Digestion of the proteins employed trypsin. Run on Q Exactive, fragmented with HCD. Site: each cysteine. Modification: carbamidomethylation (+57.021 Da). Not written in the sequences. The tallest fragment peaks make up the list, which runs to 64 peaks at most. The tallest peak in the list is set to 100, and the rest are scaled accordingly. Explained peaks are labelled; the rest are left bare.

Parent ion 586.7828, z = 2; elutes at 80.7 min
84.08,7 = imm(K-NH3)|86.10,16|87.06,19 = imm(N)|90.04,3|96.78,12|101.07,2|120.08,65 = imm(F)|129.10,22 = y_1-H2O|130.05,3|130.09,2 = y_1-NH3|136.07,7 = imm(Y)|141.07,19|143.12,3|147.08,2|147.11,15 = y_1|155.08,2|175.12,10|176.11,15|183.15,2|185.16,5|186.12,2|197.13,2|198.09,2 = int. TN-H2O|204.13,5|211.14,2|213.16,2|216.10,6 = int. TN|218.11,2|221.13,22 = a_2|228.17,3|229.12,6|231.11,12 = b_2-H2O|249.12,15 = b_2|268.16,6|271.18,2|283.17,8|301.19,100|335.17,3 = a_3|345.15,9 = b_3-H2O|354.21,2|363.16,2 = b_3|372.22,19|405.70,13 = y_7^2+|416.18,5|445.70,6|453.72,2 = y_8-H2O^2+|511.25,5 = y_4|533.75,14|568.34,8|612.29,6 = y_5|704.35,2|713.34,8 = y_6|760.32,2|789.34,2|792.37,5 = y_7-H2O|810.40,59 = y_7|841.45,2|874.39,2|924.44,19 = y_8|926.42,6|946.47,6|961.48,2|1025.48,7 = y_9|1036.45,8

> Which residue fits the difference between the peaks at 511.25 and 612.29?
The gap comes to 101.04. The residue that fits is threonine (T), residue mass 101.05.

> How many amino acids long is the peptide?
10 residues.

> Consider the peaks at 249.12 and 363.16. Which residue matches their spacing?
Gap: 114.04 | Match: asparagine (N) | Residue mass: 114.04

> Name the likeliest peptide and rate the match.
FTNPTTNSYK (99%)